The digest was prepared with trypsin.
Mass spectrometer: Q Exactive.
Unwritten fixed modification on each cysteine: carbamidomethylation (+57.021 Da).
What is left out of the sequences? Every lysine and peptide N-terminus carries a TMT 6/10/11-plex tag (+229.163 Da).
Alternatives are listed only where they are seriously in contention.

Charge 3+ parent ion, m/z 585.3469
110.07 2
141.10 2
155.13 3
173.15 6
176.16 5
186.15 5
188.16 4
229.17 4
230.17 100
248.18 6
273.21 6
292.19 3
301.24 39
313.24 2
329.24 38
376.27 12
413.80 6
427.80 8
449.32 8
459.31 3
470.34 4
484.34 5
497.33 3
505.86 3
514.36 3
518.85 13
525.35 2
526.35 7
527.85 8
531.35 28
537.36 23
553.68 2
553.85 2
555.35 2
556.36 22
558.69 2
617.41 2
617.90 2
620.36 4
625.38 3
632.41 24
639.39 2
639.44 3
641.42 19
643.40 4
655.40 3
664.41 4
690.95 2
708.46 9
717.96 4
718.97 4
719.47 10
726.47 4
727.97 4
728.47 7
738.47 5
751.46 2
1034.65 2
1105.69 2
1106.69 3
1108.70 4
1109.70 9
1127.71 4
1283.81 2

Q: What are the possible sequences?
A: VPAKLS[+79.9663]PM[+15.9949]K
ID confidence: 99%

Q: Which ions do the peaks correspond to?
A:
  230.17 cleaved tag
  301.24 a1
  329.24 b1
  556.36 y3-CH4SO
  518.85 b6-H3PO4 2+
  376.27 y1
  427.80 b4 2+
  526.35 int PAK
  484.34 b5 2+
  620.36 y3
  664.41 y8-H3PO4 2+
  459.31 y2-CH4SO
  497.33 b3
  639.44 int PAKL